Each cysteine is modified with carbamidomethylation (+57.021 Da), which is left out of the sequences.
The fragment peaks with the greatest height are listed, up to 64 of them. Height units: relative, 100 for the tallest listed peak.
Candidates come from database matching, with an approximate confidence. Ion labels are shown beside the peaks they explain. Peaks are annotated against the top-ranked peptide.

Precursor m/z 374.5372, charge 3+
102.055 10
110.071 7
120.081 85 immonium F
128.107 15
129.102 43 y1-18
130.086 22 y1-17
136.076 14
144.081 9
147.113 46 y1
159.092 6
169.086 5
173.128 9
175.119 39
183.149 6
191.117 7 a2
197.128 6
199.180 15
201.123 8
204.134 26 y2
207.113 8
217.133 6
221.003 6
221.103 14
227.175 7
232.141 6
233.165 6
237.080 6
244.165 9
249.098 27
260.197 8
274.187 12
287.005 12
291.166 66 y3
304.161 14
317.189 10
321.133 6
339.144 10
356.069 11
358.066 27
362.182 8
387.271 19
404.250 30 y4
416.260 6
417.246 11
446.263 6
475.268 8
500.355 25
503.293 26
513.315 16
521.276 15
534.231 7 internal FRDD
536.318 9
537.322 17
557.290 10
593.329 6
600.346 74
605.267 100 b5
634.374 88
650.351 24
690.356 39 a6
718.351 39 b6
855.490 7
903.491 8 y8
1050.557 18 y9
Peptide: AFRDDIISGK
Confidence: 99%
Next best: none
PTMs: none; Error: +1.9 ppm; Matched intensity: 42%; Bonds covered: 7 of 9; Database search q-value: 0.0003; Measured neutral mass: 1120.590 Da; Order not shown by the fragments: R3-D5

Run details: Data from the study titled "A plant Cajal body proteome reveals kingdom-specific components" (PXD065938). Taxon: Nicotiana benthamiana. Sample conditions: material: leaf nuclear fractions and isolated Cajal bodies; extract: fluorescence-activated sorted nuclei and particles, crosslink reversed; method: label-free, Orbitrap Exploris 480, top20 HCD; pooled peak list. Digestion of the proteins employed trypsin. Fragments with a clear isotope pattern were recalculated as singly charged ions.